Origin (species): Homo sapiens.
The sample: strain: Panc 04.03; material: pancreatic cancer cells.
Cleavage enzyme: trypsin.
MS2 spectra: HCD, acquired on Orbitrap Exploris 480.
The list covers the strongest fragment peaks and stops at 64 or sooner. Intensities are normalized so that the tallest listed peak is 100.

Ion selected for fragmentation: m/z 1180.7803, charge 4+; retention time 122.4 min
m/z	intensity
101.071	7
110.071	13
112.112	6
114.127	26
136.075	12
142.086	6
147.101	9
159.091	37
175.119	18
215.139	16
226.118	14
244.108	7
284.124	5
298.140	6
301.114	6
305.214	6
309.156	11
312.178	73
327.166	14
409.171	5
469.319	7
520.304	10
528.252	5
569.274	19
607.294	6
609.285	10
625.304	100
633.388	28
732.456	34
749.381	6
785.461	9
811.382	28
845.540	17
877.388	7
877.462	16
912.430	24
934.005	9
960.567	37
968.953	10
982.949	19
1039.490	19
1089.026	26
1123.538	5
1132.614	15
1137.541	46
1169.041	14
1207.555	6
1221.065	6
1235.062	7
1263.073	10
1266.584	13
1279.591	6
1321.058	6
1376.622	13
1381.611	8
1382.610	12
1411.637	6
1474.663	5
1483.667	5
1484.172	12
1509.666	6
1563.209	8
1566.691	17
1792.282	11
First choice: (+304.21)-GTGLVLDGDTSY(+79.97)TYHLVC(+57.02)MGPEASGWGQDEPQTWPTDHR with an M+2 precursor
Estimated confidence: 0.50
Lower-ranked matches: (+304.21)-GTGLVLDGDTSYTY(+79.97)HLVC(+57.02)MGPEASGWGQDEPQTWPTDHR with an M+2 precursor (prob. 0.50)
Protein match: Mitotic interactor and substrate of PLK1 (MISP, Q8IVT2) | Location: 18-56 | Measured neutral mass: 4719.092 Da (M+2 peak)
Ions assigned (first sequence): [(175.12, "y1"), (312.18, "y2"), (528.25, "y4"), (625.30, "y5"), (811.38, "y6"), (912.43, "y7"), (1137.54, "y9"), (569.27, "y9++"), (1266.58, "y10"), (1381.61, "y11"), (1509.67, "y12"), (1566.69, "y13"), (1321.06, "y23++"), (520.30, "b3"), (633.39, "b4"), (732.46, "b5"), (845.54, "b6"), (960.57, "b7"), (1132.61, "b9"), (982.95, "b15++"), (1039.49, "b16++"), (1089.03, "b17++"), (1169.04, "b18++"), (1263.07, "b20++"), (1411.64, "b23++"), (1483.67, "b25++"), (607.29, "y5-H2O"), (1474.66, "b25-H2O++"), (226.12, "int. PQ"), (244.11, "int. GW"), (284.12, "int. GPE"), (298.14, "int. PEA"), (301.11, "int. GQD"), (309.16, "int. PQT-H2O"), (327.17, "int. PQT"), (101.07, "Q immonium"), (110.07, "H immonium"), (136.08, "Y immonium"), (159.09, "W immonium"), (305.21, "intact tag"), (1382.61, "y11 isotope"), (1484.17, "b25++ isotope")]